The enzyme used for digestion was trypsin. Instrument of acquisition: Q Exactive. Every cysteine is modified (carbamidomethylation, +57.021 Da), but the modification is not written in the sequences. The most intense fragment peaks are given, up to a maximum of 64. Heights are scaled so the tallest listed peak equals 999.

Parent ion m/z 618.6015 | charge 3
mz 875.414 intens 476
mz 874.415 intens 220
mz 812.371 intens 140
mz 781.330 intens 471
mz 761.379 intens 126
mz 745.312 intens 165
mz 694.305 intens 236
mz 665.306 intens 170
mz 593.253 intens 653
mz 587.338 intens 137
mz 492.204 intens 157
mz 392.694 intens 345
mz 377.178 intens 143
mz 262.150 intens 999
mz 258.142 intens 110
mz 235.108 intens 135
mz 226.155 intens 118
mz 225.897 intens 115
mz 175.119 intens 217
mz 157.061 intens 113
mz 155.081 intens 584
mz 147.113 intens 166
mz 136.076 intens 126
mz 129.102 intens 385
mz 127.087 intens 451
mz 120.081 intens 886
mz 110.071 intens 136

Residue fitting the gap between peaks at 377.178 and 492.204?
The residue matching the gap of 115.026 is aspartate (D), residue mass 115.027.

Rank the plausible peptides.
ALNHNDFSSSSTTDDSR (99%)

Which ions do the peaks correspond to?
y2 (262.15), imm. F (120.08), y5 (593.25), y7 (781.33), y6 (694.31), y1 (175.12), b6 (665.31), y4 (492.20), y3 (377.18), b7 (812.37), imm. H (110.07), internal-FS (235.11)

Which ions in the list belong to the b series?
b6 and b7.

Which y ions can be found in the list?
y1, y2, y3, y4, y5, y6 and y7.

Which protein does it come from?
Reticulon-like protein (A0A3Q7H4W9), residues 528 to 544.

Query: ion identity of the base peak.
The peak at m/z 262.150 is y2: the last 2 residues (SR), charge 1+.